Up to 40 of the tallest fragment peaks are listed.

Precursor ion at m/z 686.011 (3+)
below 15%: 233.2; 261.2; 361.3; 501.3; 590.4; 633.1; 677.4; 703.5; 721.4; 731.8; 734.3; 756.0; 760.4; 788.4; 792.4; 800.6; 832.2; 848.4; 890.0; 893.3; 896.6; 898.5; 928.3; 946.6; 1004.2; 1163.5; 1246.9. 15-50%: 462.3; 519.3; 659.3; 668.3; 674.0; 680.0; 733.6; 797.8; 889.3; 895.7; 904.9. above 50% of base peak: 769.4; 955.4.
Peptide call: FIDSLSEEELTAMAGTLTK
Chance of being right: 0.99
Mods: none | Intensity explained: 76% | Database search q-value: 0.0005 | Protein match: Leucyl aminopeptidase (Aminopeptidase T) (SAMN02745229_00281, A0A1M5QEV9) | Residues: 209-227
Assignments: 769.4 = b14^2+, 955.4 = b18^2+ or y18^2+, 659.3 = b12-H2O^2+, 519.3 = y5, 680.0 = parent-H2O^3+, 733.6 = b13^2+, 668.3 = b12^2+, 797.8 = b15^2+ or y15^2+, 904.9 = b17^2+, 462.3 = y4, 898.5 = y17^2+, 848.4 = b16^2+, 721.4 = y7, 792.4 = y8, 590.4 = y6, 501.3 = y5-H2O, 633.1 = y12^2+ or b11^2+, 731.8 = y14-H2O^2+, 261.2 = b2, 361.3 = y3, 233.2 = a2, 1163.5 = b10, 788.4 = y15-H2O^2+, 703.5 = y7-H2O, 760.4 = b14-H2O^2+

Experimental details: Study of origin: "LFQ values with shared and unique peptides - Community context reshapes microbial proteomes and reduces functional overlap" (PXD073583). Recorded for this sample: medium: YCFA medium. Enzyme: trypsin. Fragmentation | CID. Low-resolution MS/MS; allow 0.5 m/z on fragment masses.